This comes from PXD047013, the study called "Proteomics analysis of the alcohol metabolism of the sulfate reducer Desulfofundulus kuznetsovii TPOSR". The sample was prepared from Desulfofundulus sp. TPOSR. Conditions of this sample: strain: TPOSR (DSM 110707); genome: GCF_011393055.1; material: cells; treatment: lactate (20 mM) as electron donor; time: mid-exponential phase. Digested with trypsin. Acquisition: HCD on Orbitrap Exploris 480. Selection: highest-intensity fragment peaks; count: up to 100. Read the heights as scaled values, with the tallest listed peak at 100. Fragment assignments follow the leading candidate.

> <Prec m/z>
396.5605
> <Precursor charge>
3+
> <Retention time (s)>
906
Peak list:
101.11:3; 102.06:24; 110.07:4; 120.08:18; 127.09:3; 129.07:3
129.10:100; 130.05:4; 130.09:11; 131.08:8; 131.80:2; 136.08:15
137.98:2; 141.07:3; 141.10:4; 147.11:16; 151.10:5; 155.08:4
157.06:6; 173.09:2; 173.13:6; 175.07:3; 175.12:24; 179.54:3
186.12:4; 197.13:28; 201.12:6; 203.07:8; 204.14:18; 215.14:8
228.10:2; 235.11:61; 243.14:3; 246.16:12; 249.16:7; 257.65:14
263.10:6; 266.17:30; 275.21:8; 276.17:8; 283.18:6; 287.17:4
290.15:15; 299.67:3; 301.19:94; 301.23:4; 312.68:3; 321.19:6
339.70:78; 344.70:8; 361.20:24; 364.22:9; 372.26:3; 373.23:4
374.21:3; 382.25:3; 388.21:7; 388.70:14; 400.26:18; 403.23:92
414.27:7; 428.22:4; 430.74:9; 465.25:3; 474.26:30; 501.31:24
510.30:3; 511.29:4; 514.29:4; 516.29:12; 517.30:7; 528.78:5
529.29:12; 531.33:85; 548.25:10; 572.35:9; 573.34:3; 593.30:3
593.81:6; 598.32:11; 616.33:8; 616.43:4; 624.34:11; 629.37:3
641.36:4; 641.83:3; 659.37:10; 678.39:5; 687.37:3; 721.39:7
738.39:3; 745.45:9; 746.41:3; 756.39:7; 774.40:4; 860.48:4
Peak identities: {"y1 +K": 147.11, "y2 +G": 204.14, "y3 +P": 301.19, "y3^2": 151.10, "y4 +L": 414.27, "y5 +S": 501.31, "y6 +A": 572.35, "y7 +S": 659.37, "b3 +KSA": 287.17, "b4 +L": 400.26, "b5 +E": 529.29, "b6 +S": 616.33, "b7 +A": 687.37, "b8 +S": 774.40, "y1-H2O": 129.10, "y1-NH3": 130.09, "y2-H2O": 186.12, "y3-H2O": 283.18, "y7-H2O": 641.36, "y7-H2O^2": 321.19, "b4-H2O": 382.25, "b5-H2O": 511.29, "b6-H2O": 598.32, "b6-H2O^2": 299.67, "b8-H2O": 756.39, "a1": 101.11, "a8": 746.41, "immonium E": 102.06}
Call: KSALESASLPGK (confidence 99%)
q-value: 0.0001 | From protein: DNA gyrase subunit B (gyrB, A0A1M6D121) | Protein positions: 398-409 | Residues whose order the peaks leave open: K1-A3